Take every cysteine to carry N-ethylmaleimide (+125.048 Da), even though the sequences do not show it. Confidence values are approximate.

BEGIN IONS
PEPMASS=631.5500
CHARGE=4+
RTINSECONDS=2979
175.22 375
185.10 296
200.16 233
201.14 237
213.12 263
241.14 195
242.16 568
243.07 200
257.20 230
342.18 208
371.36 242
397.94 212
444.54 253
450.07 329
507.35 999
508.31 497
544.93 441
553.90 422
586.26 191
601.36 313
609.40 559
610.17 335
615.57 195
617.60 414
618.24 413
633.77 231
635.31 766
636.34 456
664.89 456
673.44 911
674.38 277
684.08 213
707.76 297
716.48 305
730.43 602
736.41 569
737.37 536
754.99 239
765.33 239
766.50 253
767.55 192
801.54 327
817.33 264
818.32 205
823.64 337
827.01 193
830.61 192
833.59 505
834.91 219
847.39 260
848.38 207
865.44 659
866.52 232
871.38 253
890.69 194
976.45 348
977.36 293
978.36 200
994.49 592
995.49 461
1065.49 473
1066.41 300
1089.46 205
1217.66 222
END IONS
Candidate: LQEDKEQM(ox)AQQLAEETQGFQR [99%]
Mods: oxidation on M8 | Elemental formula: C104H167N31O40S | Precursor error: +0.1 ppm | Matched intensity: 41% | Bond coverage: 13 of 20 | From protein: Plectin (PLEC, Q15149) | Precursor neutral mass: 2522.171 Da | Stretches of unproven order: L1-Q2, D4-Q7, M8-A9, G18-Q20
Annotation:
y1: 175.22
b2: 242.16
b3: 371.36
y4: 507.35
b10++: 609.40
y5: 635.31
b11++: 673.44
y6: 736.41
b13++: 765.33
y14++: 827.01
y7-H2O: 847.39
y7: 865.44
y7 isotope: 866.52
b7: 871.38
y8: 994.49
y8 isotope: 995.49
y9: 1065.49
y9 isotope: 1066.41
b9: 1089.46
b10: 1217.66

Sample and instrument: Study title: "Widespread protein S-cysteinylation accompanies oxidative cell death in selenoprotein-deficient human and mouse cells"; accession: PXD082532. The study's record names Homo sapiens and Mus musculus. The sample: extract: in-gel tryptic digest. Enzyme used for proteolysis: trypsin. Measured on Orbitrap Fusion Lumos (HCD). MS2 resolution: low (0.5 m/z tolerance).